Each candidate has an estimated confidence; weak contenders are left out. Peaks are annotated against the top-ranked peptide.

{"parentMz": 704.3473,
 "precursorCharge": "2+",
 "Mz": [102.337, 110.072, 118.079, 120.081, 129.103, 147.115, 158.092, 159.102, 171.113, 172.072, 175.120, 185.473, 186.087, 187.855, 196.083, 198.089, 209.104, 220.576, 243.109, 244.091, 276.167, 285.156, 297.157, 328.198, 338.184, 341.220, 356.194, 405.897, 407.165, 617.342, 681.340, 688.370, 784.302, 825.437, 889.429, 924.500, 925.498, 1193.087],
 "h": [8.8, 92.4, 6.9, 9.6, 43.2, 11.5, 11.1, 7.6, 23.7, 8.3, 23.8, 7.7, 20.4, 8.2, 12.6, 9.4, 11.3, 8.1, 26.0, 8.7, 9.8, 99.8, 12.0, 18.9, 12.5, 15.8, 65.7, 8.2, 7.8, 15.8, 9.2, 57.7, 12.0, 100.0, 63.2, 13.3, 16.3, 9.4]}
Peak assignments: y1 = 175.120, y2 = 338.184, b2 = 171.113, b3 = 285.156, b4 = 356.194, y1-NH3 = 158.092, y5-CH4SO = 681.340, a4 = 328.198, GNA internal = 243.109, immonium H = 110.072
Ranked matches:
* LGNAVHAM[Oxidation]IM[Oxidation]YR: 90%
Modified residues: oxidation on M8 and oxidation on M10 | Theoretical neutral mass: 1406.6799 Da | Cleavages seen: 5 of 11 | Organism: Mus musculus | Neutral mass: 1406.680 Da

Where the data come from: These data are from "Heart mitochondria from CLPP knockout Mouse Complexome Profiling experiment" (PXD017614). Sample origin: Mus musculus. Conditions of this sample: material: heart mitochondria; extract: digitonin, BN-PAGE gel slices. The proteins underwent trypsin digestion. The spectra were recorded on Q Exactive. Fragment peaks have been charge-reduced to 1+ wherever their charge could be determined.